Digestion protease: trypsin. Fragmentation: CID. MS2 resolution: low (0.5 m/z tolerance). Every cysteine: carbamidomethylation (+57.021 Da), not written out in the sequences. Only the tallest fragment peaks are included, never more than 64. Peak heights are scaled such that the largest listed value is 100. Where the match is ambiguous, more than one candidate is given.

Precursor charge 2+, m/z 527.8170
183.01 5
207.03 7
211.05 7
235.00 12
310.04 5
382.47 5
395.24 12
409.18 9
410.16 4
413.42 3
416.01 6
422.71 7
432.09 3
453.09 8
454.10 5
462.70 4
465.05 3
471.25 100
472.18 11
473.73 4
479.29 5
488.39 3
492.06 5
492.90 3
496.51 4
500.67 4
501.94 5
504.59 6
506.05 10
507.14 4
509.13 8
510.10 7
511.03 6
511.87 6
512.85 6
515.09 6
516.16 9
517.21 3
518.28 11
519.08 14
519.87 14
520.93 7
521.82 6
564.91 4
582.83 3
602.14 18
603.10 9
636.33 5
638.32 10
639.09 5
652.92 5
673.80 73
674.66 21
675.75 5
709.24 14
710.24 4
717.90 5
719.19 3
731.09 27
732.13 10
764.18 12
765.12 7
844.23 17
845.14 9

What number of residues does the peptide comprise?
9 residues in total.

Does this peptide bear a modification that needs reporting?
Modifications to report: none.

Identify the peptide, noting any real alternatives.
LPIESVQLR 0.99

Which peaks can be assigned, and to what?
183.01 [a2], 211.05 [b2], 416.01 [y3], 453.09 [b4], 471.25 [y8++], 515.09 [y4], 602.14 [y5], 603.10 [y5 13C], 731.09 [y6], 732.13 [y6 13C], 844.23 [y7], 845.14 [y7 13C]

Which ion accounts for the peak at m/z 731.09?
You are looking at y6 at m/z 731.09, which corresponds to the last 6 residues (ESVQLR), charge 1+.

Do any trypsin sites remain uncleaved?
No site was missed.

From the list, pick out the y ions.
y3, y4, y5, y6, y7 and y8.

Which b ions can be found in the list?
b2 and b4.